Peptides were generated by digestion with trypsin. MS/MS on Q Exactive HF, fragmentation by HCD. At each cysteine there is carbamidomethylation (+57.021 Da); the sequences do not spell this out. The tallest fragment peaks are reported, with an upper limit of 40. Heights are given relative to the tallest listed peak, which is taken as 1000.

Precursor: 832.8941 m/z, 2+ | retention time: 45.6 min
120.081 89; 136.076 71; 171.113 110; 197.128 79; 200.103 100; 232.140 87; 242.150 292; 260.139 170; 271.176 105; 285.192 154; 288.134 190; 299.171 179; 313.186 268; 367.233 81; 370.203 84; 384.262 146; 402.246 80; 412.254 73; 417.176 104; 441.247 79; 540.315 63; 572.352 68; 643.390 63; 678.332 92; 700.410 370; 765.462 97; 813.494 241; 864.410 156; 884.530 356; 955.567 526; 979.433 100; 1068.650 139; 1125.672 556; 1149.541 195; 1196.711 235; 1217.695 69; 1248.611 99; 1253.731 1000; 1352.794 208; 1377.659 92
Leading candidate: TWEVGLDWGAFNNR
Estimated confidence: 90%
Chemical formula: C76H105N21O22
Theoretical neutral mass: 1663.7743 Da
Mass error: -0.4 ppm
Cleavages seen: 6 of 13
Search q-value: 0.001
Precursor neutral mass: 1663.774 Da
Order not fixed by the main ion series: T1-W2, G5-L6, G9-R14
Peaks accounted for: 678.332: y6, 864.410: y7, 979.433: y8, 1149.541: y10, 1248.611: y11, 1377.659: y12, 288.134: b2, 417.176: b3, 260.139: a2, 120.081: F immonium